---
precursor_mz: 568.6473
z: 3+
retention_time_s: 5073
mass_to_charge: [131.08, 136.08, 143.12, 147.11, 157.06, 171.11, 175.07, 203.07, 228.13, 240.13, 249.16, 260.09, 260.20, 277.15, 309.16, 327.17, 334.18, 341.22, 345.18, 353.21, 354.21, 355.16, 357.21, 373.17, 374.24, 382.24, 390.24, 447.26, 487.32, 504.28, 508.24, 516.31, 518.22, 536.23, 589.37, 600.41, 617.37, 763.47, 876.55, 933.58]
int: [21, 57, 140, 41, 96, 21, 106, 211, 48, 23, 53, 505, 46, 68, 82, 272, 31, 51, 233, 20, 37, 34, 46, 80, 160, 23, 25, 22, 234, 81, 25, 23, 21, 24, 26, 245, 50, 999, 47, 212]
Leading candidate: VIYQSLEGAVQAGQLK (good)
Modified residues: none; Theoretical neutral mass: 1702.9254 Da; Matched intensity: 5%; Cleavages seen: 4 of 15; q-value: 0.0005; Protein's organism: Mus musculus; Measured neutral mass: 1702.920 Da
Marked peaks:
* 147.11 = y1 +K
* 260.20 = y2 +L
* 516.31 = y5 +AGQ
* 504.28 = b4
* 136.08 = immonium Y
Likely also present: SDGIYIINLK/2 at m/z 568.32, with b2 203.07, b3 260.09, b4 373.17, y3 374.24, y4 487.32, b5 536.23, y5 600.41, y6 763.47, y7 876.55, y8 933.58

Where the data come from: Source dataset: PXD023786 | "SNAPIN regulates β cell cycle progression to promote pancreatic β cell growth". The biological source of the sample is Mus musculus. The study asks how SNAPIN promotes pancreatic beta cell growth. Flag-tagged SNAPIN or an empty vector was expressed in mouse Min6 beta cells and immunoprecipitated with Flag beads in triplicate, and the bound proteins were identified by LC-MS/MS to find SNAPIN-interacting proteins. Sample details: strain: Min6; material: pancreatic beta cell line cells; treatment: anti-Flag pull-down; extract: Flag immunoprecipitation eluate. Protein digestion was performed with trypsin. Instrument: Orbitrap Fusion Lumos; fragmentation: HCD.